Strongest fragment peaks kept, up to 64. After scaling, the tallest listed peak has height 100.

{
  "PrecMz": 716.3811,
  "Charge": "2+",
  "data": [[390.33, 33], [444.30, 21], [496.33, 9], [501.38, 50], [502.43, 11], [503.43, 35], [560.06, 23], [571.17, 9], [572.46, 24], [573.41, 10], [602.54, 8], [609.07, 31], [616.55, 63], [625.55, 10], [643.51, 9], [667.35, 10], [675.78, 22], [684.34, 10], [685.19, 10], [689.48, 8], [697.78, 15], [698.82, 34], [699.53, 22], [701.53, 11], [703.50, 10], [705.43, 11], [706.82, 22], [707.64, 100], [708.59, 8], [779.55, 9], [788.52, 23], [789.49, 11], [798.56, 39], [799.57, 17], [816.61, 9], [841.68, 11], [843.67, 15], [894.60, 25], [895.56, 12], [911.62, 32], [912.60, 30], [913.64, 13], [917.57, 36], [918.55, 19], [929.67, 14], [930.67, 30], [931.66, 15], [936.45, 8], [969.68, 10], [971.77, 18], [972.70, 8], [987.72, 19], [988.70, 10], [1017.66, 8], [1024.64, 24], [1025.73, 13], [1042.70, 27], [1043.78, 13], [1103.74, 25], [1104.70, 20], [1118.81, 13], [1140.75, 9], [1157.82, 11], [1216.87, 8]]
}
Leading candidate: EAIM[+15.9949]QQVLLDQK [99%]
Calculated monoisotopic mass: 1430.7439 Da | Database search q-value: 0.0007 | Residues the ladder does not order: E1-I3, Q6-V7, Q11-K12
Labelled peaks: 707.64 [precursor-18^2], 616.55 [y5], 798.56 [b7-18], 503.43 [y4], 390.33 [y3], 911.62 [b8-18], 1042.70 [b9], 572.46 [b5-17], 1024.64 [b9-18], 560.06 [y9^2], 971.77 [y8], 799.57 [b7-18 M+1], 843.67 [y7], 929.67 [b8], 1118.81 [y9], 1043.78 [b9 M+1], 1025.73 [b9-18 M+1], 1157.82 [b10], 573.41 [b5-17 M+1], 1140.75 [b10-17], 816.61 [b7], 972.70 [y8 M+1]

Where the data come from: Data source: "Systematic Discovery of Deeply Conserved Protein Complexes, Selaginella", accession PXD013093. The sample under study is from Selaginella moellendorffii. The sample: run type: fraction series; material: green tissue; extract: native protein extract, size exclusion chromatography; fraction: SEC fraction 05. The digestion used trypsin. Note that the instrument was Orbitrap Fusion Lumos. Fragment masses are of low resolution, good to about 0.5 m/z.